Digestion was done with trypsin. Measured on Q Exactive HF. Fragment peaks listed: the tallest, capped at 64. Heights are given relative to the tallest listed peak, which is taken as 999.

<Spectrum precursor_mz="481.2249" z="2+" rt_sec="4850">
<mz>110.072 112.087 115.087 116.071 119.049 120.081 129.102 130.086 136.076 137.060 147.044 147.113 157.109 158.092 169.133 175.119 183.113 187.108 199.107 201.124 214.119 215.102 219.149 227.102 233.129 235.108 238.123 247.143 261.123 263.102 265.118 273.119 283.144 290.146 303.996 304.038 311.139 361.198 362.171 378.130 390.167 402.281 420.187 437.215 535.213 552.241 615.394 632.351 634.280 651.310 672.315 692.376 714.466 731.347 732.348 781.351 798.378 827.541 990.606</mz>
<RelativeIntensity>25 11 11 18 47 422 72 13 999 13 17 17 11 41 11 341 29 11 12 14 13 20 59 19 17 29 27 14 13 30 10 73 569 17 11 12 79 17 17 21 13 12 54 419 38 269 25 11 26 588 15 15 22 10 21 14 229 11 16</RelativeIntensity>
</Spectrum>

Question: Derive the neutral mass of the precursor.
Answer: 960.435 Da. Working: subtract the proton mass 1.00728 from the m/z, then multiply by 2.

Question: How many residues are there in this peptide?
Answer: Number of residues: 7.

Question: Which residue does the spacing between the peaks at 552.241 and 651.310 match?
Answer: A gap of 99.069 fits valine (V), residue mass 99.068.

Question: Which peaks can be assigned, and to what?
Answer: {"y(1)+": 175.119, "y(2)+": 290.146, "y(3)+": 437.215, "y(4)+": 552.241, "y(5)+": 651.310, "y(6)+": 798.378, "b(2)+": 311.139, "y(1)-H2O+": 157.109, "y(1)-NH3+": 158.092, "y(2)-NH3+": 273.119, "y(3)-NH3+": 420.187, "y(4)-NH3+": 535.213, "y(5)-NH3+": 634.280, "y(6)-NH3+": 781.351, "a(2)+": 283.144, "internal VD-CO": 187.108, "internal VD": 215.102, "internal FV-CO": 219.149, "internal DF-CO": 235.108, "internal FV": 247.143, "internal DF": 263.102, "internal FVD": 362.171, "internal DFD": 378.130, "imm. R-NH3": 112.087, "imm. F": 120.081, "imm. Y": 136.076}

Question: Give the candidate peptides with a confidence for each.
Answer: YFVDFDR (very high, 99%)

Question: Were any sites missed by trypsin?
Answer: It has none.

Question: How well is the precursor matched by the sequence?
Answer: The calculated m/z comes out at 481.2243, for an error of +1.2 ppm.